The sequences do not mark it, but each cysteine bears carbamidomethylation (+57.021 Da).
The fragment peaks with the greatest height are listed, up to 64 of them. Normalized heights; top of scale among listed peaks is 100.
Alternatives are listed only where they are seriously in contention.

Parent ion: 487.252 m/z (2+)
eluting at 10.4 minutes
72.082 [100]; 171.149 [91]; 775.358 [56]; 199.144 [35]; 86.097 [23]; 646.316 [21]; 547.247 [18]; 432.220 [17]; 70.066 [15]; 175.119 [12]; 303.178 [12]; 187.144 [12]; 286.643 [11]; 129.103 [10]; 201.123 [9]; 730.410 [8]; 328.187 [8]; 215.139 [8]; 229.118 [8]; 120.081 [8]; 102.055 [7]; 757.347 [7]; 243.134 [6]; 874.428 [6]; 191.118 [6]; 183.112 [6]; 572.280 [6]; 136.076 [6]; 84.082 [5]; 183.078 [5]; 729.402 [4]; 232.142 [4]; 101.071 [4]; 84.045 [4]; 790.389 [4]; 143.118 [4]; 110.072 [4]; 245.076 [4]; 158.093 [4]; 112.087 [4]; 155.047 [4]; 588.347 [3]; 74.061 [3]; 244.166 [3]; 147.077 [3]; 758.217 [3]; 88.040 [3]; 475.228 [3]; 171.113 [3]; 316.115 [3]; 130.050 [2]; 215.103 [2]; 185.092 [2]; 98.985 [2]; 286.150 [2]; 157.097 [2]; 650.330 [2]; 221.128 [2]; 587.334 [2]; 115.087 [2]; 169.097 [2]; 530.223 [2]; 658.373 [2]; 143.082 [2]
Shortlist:
1. VVEVDEAGR | 99%
Calculated mass: 972.4876 Da | Share of listed intensity explained: 68% | Bonds covered: 8 of 8 | Protein: DUF4292 domain-containing protein (MXAN_4668, Q1D3D9) | Position in protein: 251-259 | Taxon: Myxococcus xanthus
Fragment ions: Imm-V at 72.082, a2 at 171.149, y7 at 775.358, b2 at 199.144, y6 at 646.316, y5 at 547.247, y4 at 432.220, y1 at 175.119, y3 at 303.178, internal-VE-CO at 201.123, b3 at 328.187, internal-VE at 229.118, Imm-E at 102.055, y7-H2O at 757.347, y8 at 874.428, y2 at 232.142, Imm-E-H2O at 84.045, internal-DE at 245.076, y1-NH3 at 158.093, Imm-R-NH3 at 112.087, Imm-D at 88.040, internal-DEA at 316.115, internal-VD at 215.103, y3-NH3 at 286.150, y5-NH3 at 530.223

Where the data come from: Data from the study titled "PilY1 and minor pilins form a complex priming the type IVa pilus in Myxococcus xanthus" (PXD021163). Taxonomy: Myxococcus xanthus DK 1622. Recorded for this sample: strain: DK1622 derivative. Peptides were generated by digestion with trypsin. MS instrument: Q Exactive.